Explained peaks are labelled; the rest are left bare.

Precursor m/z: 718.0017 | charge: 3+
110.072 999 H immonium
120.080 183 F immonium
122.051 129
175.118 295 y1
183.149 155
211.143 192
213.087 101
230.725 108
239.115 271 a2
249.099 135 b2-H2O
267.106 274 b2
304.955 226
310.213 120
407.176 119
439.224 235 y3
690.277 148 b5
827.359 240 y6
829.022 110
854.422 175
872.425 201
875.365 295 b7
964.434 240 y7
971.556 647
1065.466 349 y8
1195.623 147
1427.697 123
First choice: HEEFFANLVTHC(+57.02)LDYTR
Assignment confidence: 0.99
Other candidates: none
Formula: C96H138N26O29S | Calculated monoisotopic mass: 2150.9844 Da | Precursor error: -0.5 ppm | Intensity explained: 59% | Bond coverage: 8 of 16 | Protein match: Putative acyl-[acyl-carrier-protein] desaturase DesA2 (desA2, P9WNZ5) | Location: 192-208 | Organism: Mycobacterium tuberculosis | Measured neutral mass: 2150.983 Da

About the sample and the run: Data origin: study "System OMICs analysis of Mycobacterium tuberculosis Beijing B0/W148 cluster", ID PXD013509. Material from Mycobacterium tuberculosis was analysed. Experimental condition: material: cells; medium: Middlebrook 7H9 with OADC; extract: whole-cell lysate, in-gel trypsin digest. Digestion protease: trypsin. Instrument: Q Exactive.